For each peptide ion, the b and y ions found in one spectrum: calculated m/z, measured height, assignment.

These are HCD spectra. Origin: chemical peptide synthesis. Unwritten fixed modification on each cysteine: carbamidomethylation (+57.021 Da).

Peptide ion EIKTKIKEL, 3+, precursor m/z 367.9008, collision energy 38
132.102	793	y1
243.134	704	b2
251.665	18	y4²⁺
261.145	63	y2
300.689	14	b5²⁺
315.713	25	y5²⁺
357.231	15	b6²⁺
366.237	22	y6²⁺
371.229	654	b3
389.239	999	y3
421.279	107	b7²⁺
430.284	48	y7²⁺
472.277	52	b4
485.800	43	b8²⁺
502.324	166	y4
600.372	127	b5
630.419	75	y5
713.456	31	b6
731.466	75	y6
859.561	17	y7

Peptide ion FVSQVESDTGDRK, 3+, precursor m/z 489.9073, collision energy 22
147.113	2	y1
152.111	7	y2²⁺
238.135	1	y4²⁺
247.144	167	b2
288.659	18	y5²⁺
303.214	12	y2
334.176	9	b3
346.172	3	y6²⁺
389.688	10	y7²⁺
418.241	1	y3
454.209	17	y8²⁺
462.235	6	b4
475.262	7	y4
503.744	46	y9²⁺
561.303	5	b5
567.773	31	y10²⁺
576.310	12	y5
611.289	999	y11²⁺
660.823	76	y12²⁺
690.346	2	b6
691.337	3	y6
778.369	10	y7
892.405	2	b8
907.412	9	y8
1006.480	8	y9
1165.501	1	b11

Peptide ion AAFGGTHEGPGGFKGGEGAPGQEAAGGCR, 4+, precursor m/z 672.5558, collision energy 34
143.081	145	b2
175.119	82	y1
225.100	6	y4²⁺
260.618	61	y5²⁺
290.150	38	b3
296.137	23	y6²⁺
335.150	30	y2
347.171	25	b4
392.171	150	y3
404.193	6	b5
424.688	11	y8²⁺
449.193	999	y4
501.725	333	y10²⁺
505.241	10	b6
520.230	998	y5
520.233	998	b12²⁺
537.243	11	y11²⁺
591.267	832	y6
630.275	12	y13²⁺
642.299	61	b7
699.652	40	b23³⁺
714.836	13	b16²⁺
720.309	493	y7
723.331	8	b24³⁺
728.328	8	y23³⁺
771.342	119	b8
779.358	45	b17²⁺
800.024	9	y26³⁺
807.868	67	b18²⁺
828.363	96	b9
843.387	511	b19²⁺
848.368	76	y8
849.047	15	y27³⁺
891.913	14	b20²⁺
905.389	155	y9
920.424	88	b21²⁺
925.416	15	b10
982.438	32	b11
984.453	85	b22²⁺
1002.442	56	y10
1039.459	51	b12
1048.975	31	b23²⁺
1186.528	130	b13
1314.623	15	b14
1685.767	12	b19

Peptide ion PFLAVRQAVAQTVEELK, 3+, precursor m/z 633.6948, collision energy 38
147.113	619	y1
245.128	999	b2
260.197	697	y2
358.213	205	b3
389.239	234	y3
406.742	115	b7²⁺
429.250	76	b4
442.261	155	b8²⁺
491.795	60	b9²⁺
518.282	340	y4
527.314	68	b10²⁺
591.343	58	b11²⁺
617.350	149	y5
641.867	42	b12²⁺
684.419	51	b6
686.383	52	y12²⁺
718.398	214	y6
735.917	83	y13²⁺
820.444	47	b15²⁺
827.978	421	y15²⁺
846.457	87	y7
883.515	202	b8
901.512	299	y16²⁺
917.494	227	y8
982.583	172	b9
1016.562	54	y9
1053.620	125	b10
1181.679	48	b11

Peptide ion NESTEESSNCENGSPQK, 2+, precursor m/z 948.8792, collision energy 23
147.113	121	y1
244.093	386	b2
275.171	26	y2
331.125	145	b3
372.224	999	y3
432.173	79	b4
459.256	183	y4
516.278	235	y5
561.215	202	b5
630.321	181	y6
690.258	370	b6
733.297	22	y13²⁺
759.363	64	y7
777.290	168	b7
783.820	75	y14²⁺
827.336	413	y15²⁺
864.322	58	b8
891.858	45	y16²⁺
919.394	248	y8
978.365	70	b9
1033.437	235	y9
1120.469	329	y10
1138.395	90	b10
1207.501	548	y11
1267.438	108	b11
1336.543	322	y12
1381.481	61	b12
1465.586	185	y13
1525.534	272	b14
1566.634	123	y14
1653.666	97	y15
1750.646	38	b16

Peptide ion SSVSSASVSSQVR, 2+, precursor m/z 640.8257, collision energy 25
175.071	99	b2
175.119	86	y1
274.140	147	b3
274.187	78	y2
361.172	205	b4
402.246	66	y3
417.227	5	y8²⁺
448.204	29	b5
460.743	12	y9²⁺
489.278	233	y4
504.259	58	y10²⁺
519.241	87	b6
553.794	127	y11²⁺
576.310	745	y5
597.310	10	y12²⁺
606.273	49	b7
675.378	361	y6
705.341	30	b8
762.410	999	y7
792.373	23	b9
833.448	529	y8
920.480	548	y9
1007.512	892	y10
1106.580	57	y11

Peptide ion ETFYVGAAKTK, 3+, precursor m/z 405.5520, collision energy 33
147.113	59	y1
224.150	17	y4²⁺
248.160	142	y2
259.668	57	y5²⁺
288.179	116	y6²⁺
337.713	97	y7²⁺
376.255	131	y3
378.166	27	b3
419.245	53	y8²⁺
447.293	210	y4
492.779	10	y9²⁺
518.330	125	y5
541.229	5	b4
575.351	999	y6
674.420	319	y7
837.483	69	y8

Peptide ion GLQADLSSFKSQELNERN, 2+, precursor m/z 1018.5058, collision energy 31
171.113	253	b2
289.162	254	y2
299.171	809	b3
370.208	235	b4
418.204	160	y3
485.235	451	b5
532.247	350	y4
559.283	34	y9²⁺
598.320	294	b6
632.818	33	y10²⁺
645.331	340	y5
676.334	55	y11²⁺
685.352	131	b7
719.850	161	y12²⁺
772.384	55	b8
774.374	258	y6
776.392	361	y13²⁺
833.905	149	y14²⁺
869.424	194	y15²⁺
874.429	15	b16²⁺
902.433	289	y7
919.452	56	b9
933.453	221	y16²⁺
952.479	107	b17²⁺
989.465	999	y8
1047.547	30	b10
1117.560	484	y9
1134.579	74	b11
1262.638	44	b12
1264.628	303	y10
1351.660	427	y11
1391.680	53	b13
1438.692	581	y12
1504.764	21	b14
1551.776	140	y13
1666.803	133	y14
1737.840	105	y15

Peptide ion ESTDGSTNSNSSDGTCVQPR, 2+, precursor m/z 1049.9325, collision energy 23
175.119	27	y1
217.082	10	b2
272.172	999	y2
400.230	722	y3
433.157	64	b4
490.178	26	b5
499.299	105	y4
577.210	54	b6
659.329	282	y5
678.258	51	b7
760.377	46	y6
761.831	27	y14²⁺
792.301	81	b8
805.347	35	y15²⁺
817.398	281	y7
833.858	211	y16²⁺
879.333	55	b9
891.371	156	y17²⁺
932.425	170	y8
941.895	208	y18²⁺
985.411	28	y19²⁺
993.376	72	b10
1019.457	218	y9
1080.408	72	b11
1106.490	243	y10
1167.440	36	b12
1220.532	139	y11
1282.467	99	b13
1307.564	187	y12
1421.607	88	y13
1440.536	45	b15
1522.655	79	y14
1666.708	14	y16
1699.635	45	b17
1827.693	53	b18

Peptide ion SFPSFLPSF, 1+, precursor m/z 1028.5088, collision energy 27
166.086	10	y1
235.108	67	b2
253.118	83	y2
332.160	671	b3
350.171	999	y3
419.193	60	b4
463.255	325	y4
566.261	179	b5
610.324	13	y5
679.345	262	b6
697.356	2	y6
776.398	31	b7
794.408	262	y7
941.477	5	y8